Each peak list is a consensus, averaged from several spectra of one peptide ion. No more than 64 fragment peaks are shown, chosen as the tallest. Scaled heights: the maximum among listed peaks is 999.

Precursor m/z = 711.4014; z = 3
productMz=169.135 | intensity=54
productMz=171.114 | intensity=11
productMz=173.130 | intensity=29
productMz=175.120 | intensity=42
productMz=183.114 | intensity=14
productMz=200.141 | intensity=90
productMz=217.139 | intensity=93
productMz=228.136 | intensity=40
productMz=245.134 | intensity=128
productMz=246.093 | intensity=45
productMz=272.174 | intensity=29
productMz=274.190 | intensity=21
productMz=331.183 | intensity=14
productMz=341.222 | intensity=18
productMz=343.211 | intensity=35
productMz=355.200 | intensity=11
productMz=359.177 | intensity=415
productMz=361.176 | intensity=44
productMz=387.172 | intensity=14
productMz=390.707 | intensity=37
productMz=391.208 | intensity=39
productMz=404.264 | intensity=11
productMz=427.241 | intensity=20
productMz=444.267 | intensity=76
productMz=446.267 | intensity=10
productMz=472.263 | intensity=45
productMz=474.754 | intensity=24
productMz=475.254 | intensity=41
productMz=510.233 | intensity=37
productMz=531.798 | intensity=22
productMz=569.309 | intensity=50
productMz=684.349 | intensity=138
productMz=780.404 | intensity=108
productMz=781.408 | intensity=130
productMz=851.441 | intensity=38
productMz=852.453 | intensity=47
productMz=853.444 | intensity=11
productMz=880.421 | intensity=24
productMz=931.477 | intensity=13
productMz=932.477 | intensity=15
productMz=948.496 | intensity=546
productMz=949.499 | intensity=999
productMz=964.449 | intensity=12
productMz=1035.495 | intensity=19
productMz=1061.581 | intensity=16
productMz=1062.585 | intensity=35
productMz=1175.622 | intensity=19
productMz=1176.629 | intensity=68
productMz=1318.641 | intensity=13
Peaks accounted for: 175.120 = y1 | 272.174 = y2 | 343.211 = y3 | 390.707 = y7++ | 474.754 = y9++ | 569.309 = y5 | 780.404 = y7 | 851.441 = y8 | 931.477 = y9-NH3 | 932.477 = y9-NH3 iso1 | 948.496 = y9 | 1061.581 = y10 | 1175.622 = y11
Match: LASILAKLM(+15.99)NLPAPNPEAPR
Confidence in the match: 0.99
Mods: oxidation on M9
Formula: C95H162N26O27S
Monoisotopic mass: 2131.1823 Da
Share of listed intensity explained: 25%
Bond coverage: 9 of 19

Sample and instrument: The sample is from Escherichia coli. Fragmentation type: HCD.